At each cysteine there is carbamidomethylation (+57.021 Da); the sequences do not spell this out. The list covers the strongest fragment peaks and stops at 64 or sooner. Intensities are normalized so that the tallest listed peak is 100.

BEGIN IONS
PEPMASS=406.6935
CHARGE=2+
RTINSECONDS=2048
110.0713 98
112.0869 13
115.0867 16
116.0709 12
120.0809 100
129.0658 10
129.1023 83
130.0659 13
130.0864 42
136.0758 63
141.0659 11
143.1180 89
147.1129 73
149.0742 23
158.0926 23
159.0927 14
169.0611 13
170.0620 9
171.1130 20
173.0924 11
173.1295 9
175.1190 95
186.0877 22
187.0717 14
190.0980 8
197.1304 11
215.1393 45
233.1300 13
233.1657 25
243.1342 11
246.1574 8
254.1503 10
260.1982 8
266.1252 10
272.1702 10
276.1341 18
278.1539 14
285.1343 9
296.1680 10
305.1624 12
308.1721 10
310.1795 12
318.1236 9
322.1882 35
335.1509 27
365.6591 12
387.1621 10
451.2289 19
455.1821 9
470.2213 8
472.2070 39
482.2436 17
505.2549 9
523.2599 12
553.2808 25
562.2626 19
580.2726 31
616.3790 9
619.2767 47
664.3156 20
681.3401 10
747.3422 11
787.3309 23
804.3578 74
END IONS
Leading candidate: MQAFGMK
ID confidence: secure, 99%
Close rivals: none found
Modified residues: none
Calculated mass: 811.3721 Da
Precursor mass error: +0.5 ppm
Cleavages seen: 5 of 6
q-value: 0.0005
Protein match: D-3-phosphoglycerate dehydrogenase (PHGDH, G1SPL1)
Observed mass: 811.372 Da
Stretches of unproven order: F4-G5
What each peak is: {"120.0809": "imm. F", "129.1023": "y1-H2O", "147.1129": "y1", "130.0864": "y1-NH3", "553.2808": "y5", "664.3156": "y6-NH3", "482.2436": "y4", "278.1539": "y2", "681.3401": "y6"}

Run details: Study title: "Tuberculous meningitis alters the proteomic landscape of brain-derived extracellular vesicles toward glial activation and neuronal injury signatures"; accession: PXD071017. The sample comes from Oryctolagus cuniculus. The sample: material: brain-derived extracellular vesicles. Enzyme: trypsin. Tandem mass spectra were obtained on Orbitrap Exploris 240.